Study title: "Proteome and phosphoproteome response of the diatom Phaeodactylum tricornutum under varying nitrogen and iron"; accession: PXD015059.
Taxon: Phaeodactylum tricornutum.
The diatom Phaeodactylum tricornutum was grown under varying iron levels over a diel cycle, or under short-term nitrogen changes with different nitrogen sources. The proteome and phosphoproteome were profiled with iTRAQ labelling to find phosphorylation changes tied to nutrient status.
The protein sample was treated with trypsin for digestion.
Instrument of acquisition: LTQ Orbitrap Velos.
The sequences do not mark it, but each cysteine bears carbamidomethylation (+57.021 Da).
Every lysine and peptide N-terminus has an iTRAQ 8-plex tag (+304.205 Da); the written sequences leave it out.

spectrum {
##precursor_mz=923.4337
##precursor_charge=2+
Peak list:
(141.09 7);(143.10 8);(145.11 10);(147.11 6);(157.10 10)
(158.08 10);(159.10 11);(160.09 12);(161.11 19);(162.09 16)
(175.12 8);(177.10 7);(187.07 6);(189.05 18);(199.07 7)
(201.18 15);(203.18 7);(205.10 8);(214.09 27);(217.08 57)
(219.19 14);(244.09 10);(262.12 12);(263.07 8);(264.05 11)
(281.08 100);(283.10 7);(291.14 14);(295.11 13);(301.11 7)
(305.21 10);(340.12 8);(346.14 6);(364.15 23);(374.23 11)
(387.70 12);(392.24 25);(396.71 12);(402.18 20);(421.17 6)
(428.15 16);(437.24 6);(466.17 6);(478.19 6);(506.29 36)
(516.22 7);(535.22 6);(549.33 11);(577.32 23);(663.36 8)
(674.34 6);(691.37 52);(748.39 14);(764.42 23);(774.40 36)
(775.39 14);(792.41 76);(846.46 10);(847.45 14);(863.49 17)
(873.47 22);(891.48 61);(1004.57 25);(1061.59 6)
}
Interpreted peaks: 281.08: y2 +M(ox)D, 428.15: y3 +F, 392.24: b1 +S, 506.29: b2 +N, 577.32: b3 +A, 691.37: b4 +N, 792.41: b5 +T, 891.48: b6 +V, 1004.57: b7 +I, 1061.59: b8 +G, 217.08: y2-CH4SO, 263.07: y2-H2O, 364.15: y3-CH4SO, 478.19: y5-CH4SO, 535.22: y6-CH4SO, 674.34: b4-NH3, 774.40: b5-H2O, 775.39: b5-NH3, 873.47: b6-H2O, 549.33: a3, 764.42: a5, 863.49: a6, 177.10: GF-CO internal, 187.07: GE internal, 205.10: GF internal, 244.09: GGE internal, 262.12: GGF internal, 295.11: FM(ox) internal, 301.11: GGEG internal, 305.21: tag ion
Potential peptides:
- SNANTVIGGEGGGFM(ox)D: firm, 99%
Elemental formula: C69[13C]7H120N21[15N]O29S | Theoretical neutral mass: 1844.8517 Da | Cleavages seen: 10 of 15 | Organism: Phaeodactylum tricornutum | Peptide ends: one end was not made by the enzyme